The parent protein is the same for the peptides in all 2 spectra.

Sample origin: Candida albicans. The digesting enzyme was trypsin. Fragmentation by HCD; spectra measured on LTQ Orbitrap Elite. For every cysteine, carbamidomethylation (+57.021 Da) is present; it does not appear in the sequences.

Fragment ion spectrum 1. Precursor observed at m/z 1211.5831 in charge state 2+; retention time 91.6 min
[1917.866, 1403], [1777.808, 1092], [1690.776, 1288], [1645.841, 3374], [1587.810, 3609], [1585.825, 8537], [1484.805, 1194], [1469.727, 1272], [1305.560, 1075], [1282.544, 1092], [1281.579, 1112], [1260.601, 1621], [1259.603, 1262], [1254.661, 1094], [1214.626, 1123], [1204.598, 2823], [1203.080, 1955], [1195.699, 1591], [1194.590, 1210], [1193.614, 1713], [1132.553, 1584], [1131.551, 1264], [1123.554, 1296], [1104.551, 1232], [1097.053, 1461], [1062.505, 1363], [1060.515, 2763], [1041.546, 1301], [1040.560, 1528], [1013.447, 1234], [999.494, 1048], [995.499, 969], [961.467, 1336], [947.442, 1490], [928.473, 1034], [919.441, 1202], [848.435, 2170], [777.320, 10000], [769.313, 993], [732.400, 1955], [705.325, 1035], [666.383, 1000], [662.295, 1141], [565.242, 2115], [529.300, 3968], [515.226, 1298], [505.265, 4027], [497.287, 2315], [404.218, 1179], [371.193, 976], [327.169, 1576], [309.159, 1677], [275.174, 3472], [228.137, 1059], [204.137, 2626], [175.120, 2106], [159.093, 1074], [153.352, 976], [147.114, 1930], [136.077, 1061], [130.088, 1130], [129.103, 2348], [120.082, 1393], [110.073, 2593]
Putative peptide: NDREFN[+0.9840]GIIAQTTNDNITEAGK, probability 0.99
Assigned peaks:
[1917.866, 1403] [unassigned], [1777.808, 1092] [unassigned], [1690.776, 1288] [b15], [1645.841, 3374] [y16], [1587.810, 3609] [unassigned], [1585.825, 8537] [unassigned], [1484.805, 1194] [unassigned], [1469.727, 1272] [unassigned], [1305.560, 1075] [unassigned], [1282.544, 1092] [unassigned], [1281.579, 1112] [unassigned], [1260.601, 1621] [b11 isotope], [1259.603, 1262] [b11], [1254.661, 1094] [unassigned], [1214.626, 1123] [unassigned], [1204.598, 2823] [unassigned], [1203.080, 1955] [precursor-NH3 2+], [1195.699, 1591] [unassigned], [1194.590, 1210] [unassigned], [1193.614, 1713] [unassigned], [1132.553, 1584] [b10 isotope], [1131.551, 1264] [b10], [1123.554, 1296] [unassigned], [1104.551, 1232] [unassigned], [1097.053, 1461] [y20 2+], [1062.505, 1363] [y10], [1060.515, 2763] [b9], [1041.546, 1301] [unassigned], [1040.560, 1528] [unassigned], [1013.447, 1234] [unassigned], [999.494, 1048] [unassigned], [995.499, 969] [unassigned], [961.467, 1336] [y9], [947.442, 1490] [unassigned], [928.473, 1034] [unassigned], [919.441, 1202] [unassigned], [848.435, 2170] [unassigned], [777.320, 10000] [b6], [769.313, 993] [unassigned], [732.400, 1955] [y7], [705.325, 1035] [unassigned], [666.383, 1000] [unassigned], [662.295, 1141] [b5], [565.242, 2115] [unassigned], [529.300, 3968] [unassigned], [515.226, 1298] [b4], [505.265, 4027] [y5], [497.287, 2315] [unassigned], [404.218, 1179] [y4], [371.193, 976] [unassigned], [327.169, 1576] [unassigned], [309.159, 1677] [unassigned], [275.174, 3472] [y3], [228.137, 1059] [unassigned], [204.137, 2626] [y2], [175.120, 2106] [unassigned], [159.093, 1074] [unassigned], [153.352, 976] [unassigned], [147.114, 1930] [y1], [136.077, 1061] [unassigned], [130.088, 1130] [y1-NH3], [129.103, 2348] [y1-H2O], [120.082, 1393] [imm. F], [110.073, 2593] [unassigned]

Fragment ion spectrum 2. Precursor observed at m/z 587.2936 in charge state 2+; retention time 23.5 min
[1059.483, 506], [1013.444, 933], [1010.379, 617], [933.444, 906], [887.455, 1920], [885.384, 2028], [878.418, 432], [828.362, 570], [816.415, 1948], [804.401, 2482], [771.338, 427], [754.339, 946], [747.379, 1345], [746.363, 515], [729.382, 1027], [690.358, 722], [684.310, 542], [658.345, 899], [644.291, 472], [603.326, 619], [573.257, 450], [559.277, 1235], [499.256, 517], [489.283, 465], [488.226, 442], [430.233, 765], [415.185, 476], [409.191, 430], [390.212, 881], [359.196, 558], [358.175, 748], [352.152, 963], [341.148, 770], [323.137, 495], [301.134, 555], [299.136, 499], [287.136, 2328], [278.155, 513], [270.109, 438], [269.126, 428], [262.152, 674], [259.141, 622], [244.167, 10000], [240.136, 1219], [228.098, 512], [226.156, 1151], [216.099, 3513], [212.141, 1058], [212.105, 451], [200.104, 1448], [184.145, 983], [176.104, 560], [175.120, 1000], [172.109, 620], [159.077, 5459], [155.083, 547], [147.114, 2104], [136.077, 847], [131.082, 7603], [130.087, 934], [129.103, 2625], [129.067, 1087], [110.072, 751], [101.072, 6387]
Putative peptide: SAQASAVEADPK, probability 0.99
Assigned peaks:
[1059.483, 506] [unassigned], [1013.444, 933] [unassigned], [1010.379, 617] [unassigned], [933.444, 906] [unassigned], [887.455, 1920] [y9], [885.384, 2028] [unassigned], [878.418, 432] [unassigned], [828.362, 570] [unassigned], [816.415, 1948] [y8], [804.401, 2482] [unassigned], [771.338, 427] [unassigned], [754.339, 946] [unassigned], [747.379, 1345] [unassigned], [746.363, 515] [unassigned], [729.382, 1027] [y7], [690.358, 722] [unassigned], [684.310, 542] [unassigned], [658.345, 899] [y6], [644.291, 472] [unassigned], [603.326, 619] [unassigned], [573.257, 450] [unassigned], [559.277, 1235] [y5], [499.256, 517] [y10-H2O 2+], [489.283, 465] [unassigned], [488.226, 442] [unassigned], [430.233, 765] [y4], [415.185, 476] [int(VEAD)], [409.191, 430] [unassigned], [390.212, 881] [unassigned], [359.196, 558] [y3], [358.175, 748] [b4], [352.152, 963] [unassigned], [341.148, 770] [b4-NH3], [323.137, 495] [unassigned], [301.134, 555] [unassigned], [299.136, 499] [unassigned], [287.136, 2328] [b3], [278.155, 513] [unassigned], [270.109, 438] [b3-NH3], [269.126, 428] [b3-H2O], [262.152, 674] [unassigned], [259.141, 622] [a3], [244.167, 10000] [y2], [240.136, 1219] [unassigned], [228.098, 512] [unassigned], [226.156, 1151] [y2-H2O], [216.099, 3513] [unassigned], [212.141, 1058] [unassigned], [212.105, 451] [unassigned], [200.104, 1448] [int(AQ)], [184.145, 983] [unassigned], [176.104, 560] [unassigned], [175.120, 1000] [unassigned], [172.109, 620] [int(AQ-CO)], [159.077, 5459] [b2], [155.083, 547] [unassigned], [147.114, 2104] [y1], [136.077, 847] [unassigned], [131.082, 7603] [a2], [130.087, 934] [y1-NH3], [129.103, 2625] [y1-H2O], [129.067, 1087] [unassigned], [110.072, 751] [unassigned], [101.072, 6387] [imm. Q]

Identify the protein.
Cytochrome b-c1 complex reductase subunit, mitochondrial (COR1, A0A1D8PP59).

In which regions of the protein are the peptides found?
NDREFNGIIAQTTNDNITEAGK (85-106), SAQASAVEADPK (132-143).

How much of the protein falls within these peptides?
Together they cover 34 out of 439 residues (8%).